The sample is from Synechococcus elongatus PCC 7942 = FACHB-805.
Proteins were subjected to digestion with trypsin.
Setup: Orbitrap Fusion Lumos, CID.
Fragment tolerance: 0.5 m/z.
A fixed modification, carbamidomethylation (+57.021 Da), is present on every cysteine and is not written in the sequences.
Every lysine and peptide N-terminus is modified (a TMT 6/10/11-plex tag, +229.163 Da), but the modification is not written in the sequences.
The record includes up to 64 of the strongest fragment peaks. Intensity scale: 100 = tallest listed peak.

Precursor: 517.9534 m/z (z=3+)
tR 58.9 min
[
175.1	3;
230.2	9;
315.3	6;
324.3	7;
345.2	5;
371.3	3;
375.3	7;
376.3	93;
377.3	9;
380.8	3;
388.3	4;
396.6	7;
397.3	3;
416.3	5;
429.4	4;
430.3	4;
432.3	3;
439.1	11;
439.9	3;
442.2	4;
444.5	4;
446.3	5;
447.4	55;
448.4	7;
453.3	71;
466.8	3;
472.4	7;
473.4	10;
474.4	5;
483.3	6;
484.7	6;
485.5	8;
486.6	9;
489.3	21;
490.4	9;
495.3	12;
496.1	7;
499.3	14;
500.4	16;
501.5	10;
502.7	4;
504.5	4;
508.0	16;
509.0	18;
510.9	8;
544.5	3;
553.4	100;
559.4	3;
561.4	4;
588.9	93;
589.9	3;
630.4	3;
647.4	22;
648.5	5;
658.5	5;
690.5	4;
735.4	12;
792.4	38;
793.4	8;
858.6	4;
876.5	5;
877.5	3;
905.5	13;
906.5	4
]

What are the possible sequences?
TAM[+15.9949]DAGIEAAK
How sure: high, 99%

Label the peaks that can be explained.
y(1) 376.3, y(1) iso1 377.3, y(5)²⁺ 380.8, y(2)-H2O 429.4, y(2) 447.4, y(2) iso1 448.4, b(7)²⁺ 453.3, y(3)-H2O 500.4, b(8)-H2O²⁺ 509.0, b(9)²⁺ 553.4, b(10)²⁺ 588.9, y(4)-NH3 630.4, y(4) 647.4, y(4) iso1 648.5, b(5) 735.4, b(6) 792.4, b(6) iso1 793.4, b(7) 905.5, b(7) iso1 906.5

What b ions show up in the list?
b5, b6, b7, b9 and b10.

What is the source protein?
Carboxysome shell protein CcmK4 (ccmK4, Q31RK2), residues 56 to 66.

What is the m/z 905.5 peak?
The peak at m/z 905.5 comes from b(7), that is, the first 7 residues (TAMDAGI), charge 1+.

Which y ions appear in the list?
y1, y2, y4 and y5.